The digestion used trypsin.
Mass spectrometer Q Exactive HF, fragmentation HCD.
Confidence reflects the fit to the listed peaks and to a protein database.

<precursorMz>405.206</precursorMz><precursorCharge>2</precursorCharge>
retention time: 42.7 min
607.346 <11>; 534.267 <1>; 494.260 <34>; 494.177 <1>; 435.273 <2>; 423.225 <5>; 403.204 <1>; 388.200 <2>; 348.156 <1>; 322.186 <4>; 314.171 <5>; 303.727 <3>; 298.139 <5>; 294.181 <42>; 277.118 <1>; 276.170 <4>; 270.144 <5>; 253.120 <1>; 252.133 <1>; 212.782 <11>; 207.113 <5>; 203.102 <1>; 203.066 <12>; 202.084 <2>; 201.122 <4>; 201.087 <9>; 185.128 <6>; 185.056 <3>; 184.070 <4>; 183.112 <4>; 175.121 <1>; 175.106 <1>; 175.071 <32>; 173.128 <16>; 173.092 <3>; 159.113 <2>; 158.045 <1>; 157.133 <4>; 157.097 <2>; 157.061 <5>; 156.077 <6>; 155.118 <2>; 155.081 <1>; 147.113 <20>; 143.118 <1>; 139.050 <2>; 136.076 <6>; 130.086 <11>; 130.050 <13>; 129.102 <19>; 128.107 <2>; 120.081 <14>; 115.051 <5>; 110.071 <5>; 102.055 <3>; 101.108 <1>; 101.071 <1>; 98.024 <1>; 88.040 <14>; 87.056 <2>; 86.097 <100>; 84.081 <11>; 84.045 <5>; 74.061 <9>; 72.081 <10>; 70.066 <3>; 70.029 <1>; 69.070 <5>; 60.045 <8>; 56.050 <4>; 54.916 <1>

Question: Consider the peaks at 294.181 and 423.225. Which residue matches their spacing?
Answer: The two peaks differ by 129.044; this matches glutamate (E), residue mass 129.043.

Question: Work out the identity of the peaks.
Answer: {"Imm-S": 60.045, "Imm-E-H2O": 84.045, "Imm-K-NH3": 84.081, "Imm-L/I": 86.097, "a1": 88.040, "Imm-K": 101.108, "Imm-E": 102.055, "Imm-F": 120.081, "y1-H2O": 129.102, "y1-NH3": 130.086, "y1": 147.113, "int. IA-CO": 157.133, "int. AE-CO": 173.092, "int. SI-CO": 173.128, "a2": 175.071, "int. SI-H2O": 183.112, "b2-H2O": 185.056, "int. IA": 185.128, "int. AE": 201.087, "int. SI": 201.122, "b2": 203.066, "y2-H2O": 276.170, "int. EF": 277.118, "y2": 294.181, "b3-H2O": 298.139, "int. IAE": 314.171, "int. AEF": 348.156, "y3": 423.225, "y4": 494.260, "y5": 607.346}

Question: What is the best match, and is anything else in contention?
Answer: DSIAEFK, 0.99

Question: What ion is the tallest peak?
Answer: The ion Imm-L/I gives the peak at m/z 86.097; it corresponds to the immonium ion of leucine or isoleucine.